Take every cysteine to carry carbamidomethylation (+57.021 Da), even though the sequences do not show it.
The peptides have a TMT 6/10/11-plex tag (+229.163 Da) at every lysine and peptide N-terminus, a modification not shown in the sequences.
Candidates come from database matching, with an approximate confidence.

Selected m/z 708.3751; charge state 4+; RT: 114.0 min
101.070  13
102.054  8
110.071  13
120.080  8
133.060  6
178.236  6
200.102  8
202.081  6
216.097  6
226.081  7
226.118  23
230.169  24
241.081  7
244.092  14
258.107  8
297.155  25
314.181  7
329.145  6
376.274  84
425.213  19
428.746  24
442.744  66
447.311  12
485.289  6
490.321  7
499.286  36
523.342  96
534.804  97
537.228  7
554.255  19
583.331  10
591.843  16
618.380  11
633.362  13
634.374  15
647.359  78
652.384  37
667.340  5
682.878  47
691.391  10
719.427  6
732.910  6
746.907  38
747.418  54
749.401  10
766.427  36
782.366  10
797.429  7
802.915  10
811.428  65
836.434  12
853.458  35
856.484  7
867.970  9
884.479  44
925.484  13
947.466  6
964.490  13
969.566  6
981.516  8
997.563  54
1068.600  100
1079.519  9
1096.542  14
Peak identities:
101.070 → immonium Q
102.054 → immonium E
110.071 → immonium H
120.080 → immonium F
200.102 → QA internal
202.081 → SN internal
216.097 → QS internal
226.118 → PQ internal
230.169 → whole tag
244.092 → DQ internal
258.107 → QE internal
297.155 → APQ internal
329.145 → AQE internal
376.274 → y1
425.213 → PQAQ internal
442.744 → b5++
490.321 → b2
499.286 → b6++
523.342 → y2
534.804 → b7++
554.255 → PQAQE internal
583.331 → b8++
618.380 → b3
634.374 → y3-H2O
647.359 → b9++
652.384 → y3
667.340 → PQAQEI internal
682.878 → b10++
719.427 → a4
746.907 → b11++
747.418 → b4
749.401 → y4-NH3
766.427 → y4
802.915 → b12-NH3++
811.428 → b12++
836.434 → y5-NH3
853.458 → y5
856.484 → a5
867.970 → b13++
884.479 → b5
925.484 → b14++
964.490 → y6-NH3
969.566 → a6
981.516 → y6
997.563 → b6
1068.600 → b7
1079.519 → y7-NH3
1096.542 → y7
Assignment: FLQEHLAPQAQEIDQSNEFK
Probability correct: 99%
Molecular formula: C121[13C]8H198N30[15N]2O39; Theoretical neutral mass: 2829.4703 Da; Precursor mass error: +0.3 ppm; Share of listed intensity explained: 90%; Backbone bonds with an ion: 18 of 19; From protein: Isovaleryl-CoA dehydrogenase, mitochondrial (IVD, A0ABI7Y7Z3); Residues: 62-81; Protein's organism: Felis catus; Neutral mass: 2829.471 Da

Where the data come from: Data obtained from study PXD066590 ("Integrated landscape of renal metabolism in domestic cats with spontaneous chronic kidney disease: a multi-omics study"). The biological source of the sample is Felis catus. The sample: material: kidney cortex. Digestion of the proteins employed trypsin. Instrument used: Orbitrap Fusion Lumos.